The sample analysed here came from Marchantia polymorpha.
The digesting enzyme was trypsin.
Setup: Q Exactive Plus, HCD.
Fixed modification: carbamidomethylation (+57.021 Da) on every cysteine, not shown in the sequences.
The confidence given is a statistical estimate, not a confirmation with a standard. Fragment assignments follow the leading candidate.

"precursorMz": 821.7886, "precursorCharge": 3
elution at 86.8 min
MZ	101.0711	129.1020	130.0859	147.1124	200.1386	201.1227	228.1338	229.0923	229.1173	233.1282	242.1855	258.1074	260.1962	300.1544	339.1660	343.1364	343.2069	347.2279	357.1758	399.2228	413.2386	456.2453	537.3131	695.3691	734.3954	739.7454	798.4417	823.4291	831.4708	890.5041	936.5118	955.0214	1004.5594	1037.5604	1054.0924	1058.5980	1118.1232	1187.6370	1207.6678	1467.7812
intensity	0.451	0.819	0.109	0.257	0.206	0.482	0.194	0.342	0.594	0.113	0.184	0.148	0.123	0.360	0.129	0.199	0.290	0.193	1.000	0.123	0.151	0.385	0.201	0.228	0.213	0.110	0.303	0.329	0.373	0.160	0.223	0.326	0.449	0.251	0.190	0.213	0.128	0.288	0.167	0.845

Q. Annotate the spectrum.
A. {"y1": 147.1124, "y2": 260.1962, "y3": 347.2279, "y6": 695.3691, "y7": 823.4291, "y8": 936.5118, "y9": 1037.5604, "y11": 1207.6678, "y13": 1467.7812, "y13^2+": 734.3954, "y14^2+": 798.4417, "y16^2+": 890.5041, "y17^2+": 955.0214, "y18^2+": 1004.5594, "y19^2+": 1054.0924, "y20^2+": 1118.1232, "b2": 229.1173, "b3": 357.1758, "b4": 456.2453, "y1-H2O": 129.1020, "y1-NH3": 130.0859, "y2-H2O": 242.1855, "b3-H2O": 339.1660, "a2": 201.1227, "internal QV-CO": 200.1386, "internal QV": 228.1338, "internal EQ": 258.1074, "internal VEA": 300.1544, "internal VVEA": 399.2228, "internal VEAL": 413.2386, "immonium Q": 101.0711}

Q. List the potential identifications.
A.
#1 VEQVVEALKPYGLTLQNYASIK 99%
Probably mixed in: NNNLENLGWTNLIK (2+), giving b2 229.0923, b3 343.1364, y7 831.4708, y9 1058.5980, y10 1187.6370